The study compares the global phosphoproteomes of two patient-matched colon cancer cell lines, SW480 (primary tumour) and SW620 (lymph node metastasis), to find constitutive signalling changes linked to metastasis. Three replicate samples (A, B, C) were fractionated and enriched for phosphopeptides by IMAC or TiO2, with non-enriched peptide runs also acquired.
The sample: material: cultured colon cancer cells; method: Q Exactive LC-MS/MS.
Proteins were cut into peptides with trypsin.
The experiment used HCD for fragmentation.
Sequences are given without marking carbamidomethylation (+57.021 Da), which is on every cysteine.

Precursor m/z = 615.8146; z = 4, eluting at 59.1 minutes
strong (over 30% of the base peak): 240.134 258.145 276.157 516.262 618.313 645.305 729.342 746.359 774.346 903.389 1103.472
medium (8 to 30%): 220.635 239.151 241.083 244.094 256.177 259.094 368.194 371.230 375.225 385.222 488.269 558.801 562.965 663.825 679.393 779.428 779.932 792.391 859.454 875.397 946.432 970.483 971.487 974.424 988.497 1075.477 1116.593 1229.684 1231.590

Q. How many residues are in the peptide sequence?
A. Peptide length = 20 residues.

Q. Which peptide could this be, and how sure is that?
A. VREMEEEAEKLKELQNEVEK 99%

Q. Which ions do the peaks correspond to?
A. b2-17 239.151 | int(EE-18) 241.083 | int(NE) 244.094 | b2 256.177 | y2-18 258.145 | int(EE) 259.094 | y2 276.157 | b3-17 368.194 | int(EKL) 371.230 | y3 375.225 | b3 385.222 | a4 488.269 | b4 516.262 | y9^2 558.801 | y14^3 562.965 | y5 618.313 | b5 645.305 | b11-18^2 663.825 | y11^2 679.393 | y6-17 729.342 | b6 774.346 | y13^2 779.428 | y13^2 M+1 779.932 | b13-18^2 792.391 | y7 859.454 | a7 875.397 | b7 903.389 | a8 946.432 | y8-18 970.483 | b8 974.424 | y8 988.497 | a9 1075.477 | b9 1103.472 | y9 1116.593 | y10 1229.684

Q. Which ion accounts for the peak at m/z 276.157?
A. You are looking at y2 at m/z 276.157, which corresponds to the last 2 residues (EK), charge 1+.

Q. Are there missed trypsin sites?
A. The peptide has 3, after R2, K10 and K12.

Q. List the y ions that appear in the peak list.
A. y2, y3, y5, y7, y8, y9, y10, y11, y13 and y14.